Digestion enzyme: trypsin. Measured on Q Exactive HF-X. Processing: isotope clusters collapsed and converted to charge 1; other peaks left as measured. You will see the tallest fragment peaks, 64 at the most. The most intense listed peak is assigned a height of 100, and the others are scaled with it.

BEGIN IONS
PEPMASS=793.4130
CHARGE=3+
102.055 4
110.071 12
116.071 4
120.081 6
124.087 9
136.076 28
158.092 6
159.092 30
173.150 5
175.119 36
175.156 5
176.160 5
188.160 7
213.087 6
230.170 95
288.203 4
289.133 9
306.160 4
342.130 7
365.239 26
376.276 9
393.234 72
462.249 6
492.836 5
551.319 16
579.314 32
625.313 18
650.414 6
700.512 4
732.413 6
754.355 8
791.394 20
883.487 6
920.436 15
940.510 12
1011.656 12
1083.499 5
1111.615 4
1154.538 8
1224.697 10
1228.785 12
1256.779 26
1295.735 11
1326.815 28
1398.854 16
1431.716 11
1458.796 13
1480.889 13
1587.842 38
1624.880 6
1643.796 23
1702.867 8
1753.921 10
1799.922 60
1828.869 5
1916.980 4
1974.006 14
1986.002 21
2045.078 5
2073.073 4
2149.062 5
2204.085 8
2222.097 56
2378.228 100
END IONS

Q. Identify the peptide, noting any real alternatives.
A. (+229.16)-YWPDEYALK(+229.16)EYGVMR, 0.99

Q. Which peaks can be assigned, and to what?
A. y1 +R at 175.12, y2 +M at 306.16, y4 +GV at 462.25, y5 +Y at 625.31, y6 +E at 754.36, y7 +K(+229.16) at 1111.62, y8 +L at 1224.70, y9 +A at 1295.74, y10 +Y at 1458.80, y11 +E at 1587.84, y12 +D at 1702.87, y13 +P at 1799.92, y14 +W at 1986.00, b1 +(+229.16)-Y at 393.23, b2 +W at 579.31, b4 +PD at 791.39, b5 +E at 920.44, b6 +Y at 1083.50, b7 +A at 1154.54, b9 +LK(+229.16) at 1624.88, b10 +E at 1753.92, b11 +Y at 1916.98, b12 +G at 1974.01, b13 +V at 2073.07, y1-NH3 at 158.09, y2-NH3 at 289.13, a1 at 365.24, a2 at 551.32, a13 at 2045.08, prec at 2378.23, internal PD at 213.09, internal PDE at 342.13, immonium E at 102.06, immonium Y at 136.08, immonium W at 159.09, intact tag at 230.17

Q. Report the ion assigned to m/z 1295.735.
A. That's y9 at m/z 1295.735, in other words the last 9 residues (ALKEYGVMR), charge 1+.